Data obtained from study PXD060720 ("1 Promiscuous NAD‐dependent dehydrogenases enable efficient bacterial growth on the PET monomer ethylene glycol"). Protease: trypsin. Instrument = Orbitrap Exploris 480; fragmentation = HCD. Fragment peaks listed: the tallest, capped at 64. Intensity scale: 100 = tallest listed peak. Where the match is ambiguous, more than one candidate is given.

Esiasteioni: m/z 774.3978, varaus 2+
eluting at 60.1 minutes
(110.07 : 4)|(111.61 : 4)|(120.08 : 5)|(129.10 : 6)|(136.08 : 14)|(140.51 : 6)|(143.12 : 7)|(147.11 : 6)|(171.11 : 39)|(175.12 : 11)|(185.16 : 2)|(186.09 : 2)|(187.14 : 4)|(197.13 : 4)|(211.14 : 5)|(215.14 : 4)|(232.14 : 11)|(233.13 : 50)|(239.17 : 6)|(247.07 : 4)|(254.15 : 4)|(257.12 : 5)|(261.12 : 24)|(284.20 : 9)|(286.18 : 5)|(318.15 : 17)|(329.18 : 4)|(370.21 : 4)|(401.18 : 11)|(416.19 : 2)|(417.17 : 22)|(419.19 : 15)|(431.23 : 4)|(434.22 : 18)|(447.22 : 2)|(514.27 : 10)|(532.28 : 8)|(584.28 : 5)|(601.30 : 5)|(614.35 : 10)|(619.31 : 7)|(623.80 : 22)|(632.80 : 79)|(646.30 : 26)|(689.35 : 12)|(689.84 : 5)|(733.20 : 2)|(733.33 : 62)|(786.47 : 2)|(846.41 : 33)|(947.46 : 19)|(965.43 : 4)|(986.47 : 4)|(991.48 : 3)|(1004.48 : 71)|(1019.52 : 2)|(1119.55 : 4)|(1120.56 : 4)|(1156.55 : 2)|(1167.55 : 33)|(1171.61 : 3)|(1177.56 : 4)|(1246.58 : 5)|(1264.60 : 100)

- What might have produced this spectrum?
  VAIPYGTISPDQMR
Confidence in the match: almost certain
Lower-ranked matches: none in contention

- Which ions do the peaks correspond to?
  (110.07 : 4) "none"|(111.61 : 4) "none"|(120.08 : 5) "none"|(129.10 : 6) "none"|(136.08 : 14) "immonium Y"|(140.51 : 6) "none"|(143.12 : 7) "a2"|(147.11 : 6) "none"|(171.11 : 39) "b2"|(175.12 : 11) "y1"|(185.16 : 2) "none"|(186.09 : 2) "none"|(187.14 : 4) "int(TI-CO)"|(197.13 : 4) "int(TI-H2O)"|(211.14 : 5) "int(IP)"|(215.14 : 4) "int(TI)"|(232.14 : 11) "none"|(233.13 : 50) "int(PY-CO)"|(239.17 : 6) "none"|(247.07 : 4) "none"|(254.15 : 4) "none"|(257.12 : 5) "none"|(261.12 : 24) "int(PY)"|(284.20 : 9) "b3"|(286.18 : 5) "none"|(318.15 : 17) "int(PYG)"|(329.18 : 4) "none"|(370.21 : 4) "none"|(401.18 : 11) "none"|(416.19 : 2) "none"|(417.17 : 22) "none"|(419.19 : 15) "int(PYGT)"|(431.23 : 4) "int(IPYG)"|(434.22 : 18) "y3"|(447.22 : 2) "none"|(514.27 : 10) "none"|(532.28 : 8) "int(PYGTI)"|(584.28 : 5) "y10++"|(601.30 : 5) "none"|(614.35 : 10) "none"|(619.31 : 7) "int(PYGTIS)"|(623.80 : 22) "y11-H2O++"|(632.80 : 79) "y11++"|(646.30 : 26) "y5"|(689.35 : 12) "y12++"|(689.84 : 5) "none"|(733.20 : 2) "none"|(733.33 : 62) "y6"|(786.47 : 2) "none"|(846.41 : 33) "y7"|(947.46 : 19) "y8"|(965.43 : 4) "none"|(986.47 : 4) "y9-H2O"|(991.48 : 3) "none"|(1004.48 : 71) "y9"|(1019.52 : 2) "none"|(1119.55 : 4) "none"|(1120.56 : 4) "none"|(1156.55 : 2) "none"|(1167.55 : 33) "y10"|(1171.61 : 3) "none"|(1177.56 : 4) "none"|(1246.58 : 5) "y11-H2O"|(1264.60 : 100) "y11"

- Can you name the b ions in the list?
  b2 and b3.